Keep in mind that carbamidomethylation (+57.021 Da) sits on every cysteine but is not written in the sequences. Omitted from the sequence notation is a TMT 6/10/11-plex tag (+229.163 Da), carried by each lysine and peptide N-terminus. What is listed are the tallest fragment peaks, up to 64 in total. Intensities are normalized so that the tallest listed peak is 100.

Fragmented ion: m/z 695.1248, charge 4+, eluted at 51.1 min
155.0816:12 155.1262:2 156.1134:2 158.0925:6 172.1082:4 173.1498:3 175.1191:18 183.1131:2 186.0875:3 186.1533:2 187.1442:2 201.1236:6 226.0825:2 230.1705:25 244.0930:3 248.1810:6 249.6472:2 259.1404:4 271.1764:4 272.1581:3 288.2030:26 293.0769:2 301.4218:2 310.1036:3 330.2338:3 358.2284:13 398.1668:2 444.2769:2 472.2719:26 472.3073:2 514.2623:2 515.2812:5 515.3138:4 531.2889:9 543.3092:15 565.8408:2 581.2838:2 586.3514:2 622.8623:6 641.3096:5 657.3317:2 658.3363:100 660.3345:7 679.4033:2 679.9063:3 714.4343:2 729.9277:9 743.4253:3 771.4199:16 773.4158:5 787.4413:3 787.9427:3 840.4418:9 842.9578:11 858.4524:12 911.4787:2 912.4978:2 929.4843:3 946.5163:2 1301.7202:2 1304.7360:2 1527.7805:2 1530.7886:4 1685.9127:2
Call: QNADISAM(ox)QDTINKLENELR
Confidence: 90%
PTMs: oxidation on M8
Theoretical neutral mass: 2776.4431 Da
Explained intensity: 83%
Backbone bonds with an ion: 17 of 19
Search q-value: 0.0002
From protein: Neurofilament light polypeptide (Nefl, P08551)
Location: 341-360
Organism: Mus musculus
Measured neutral mass: 2776.470 Da
Stretches of unproven order: M8-Q9, N17-E18
Explained peaks: 158.0925: y1-NH3, 175.1191: y1, 183.1131: int IS-H2O, 186.0875: int NA, 201.1236: int IS, 230.1705: tag ion, 244.0930: int QD, 271.1764: y2-NH3, 272.1581: int ISA, 288.2030: y2, 330.2338: a1, 358.2284: b1, 444.2769: a2, 472.2719: b2, 472.3073: int NK, 514.2623: y4-NH3, 515.3138: a3, 531.2889: y4, 543.3092: b3, 565.8408: y7 2+, 622.8623: y8 2+, 641.3096: b4-NH3, 658.3363: b4, 660.3345: y5, 679.4033: y9 2+, 679.9063: y9 2+ iso1, 714.4343: int NKLE, 729.9277: y10 2+, 743.4253: a5, 771.4199: b5, 773.4158: y6, 787.4413: y11 2+, 787.9427: y11 2+ iso1, 840.4418: b6-H2O, 842.9578: y12-NH3 2+, 858.4524: b6, 911.4787: b7-H2O, 929.4843: b7

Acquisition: Sampled organism(s): Mus musculus. The sample: run type: fraction series; material: hippocampus; time: 12 months of age; extract: RIPA-insoluble fraction (8 M urea, 2% SDS); tmt mix: wild type and N40K transgenic; fraction: 36. Protease for the digest: trypsin. The spectra come from Q Exactive HF, and fragmentation was by HCD.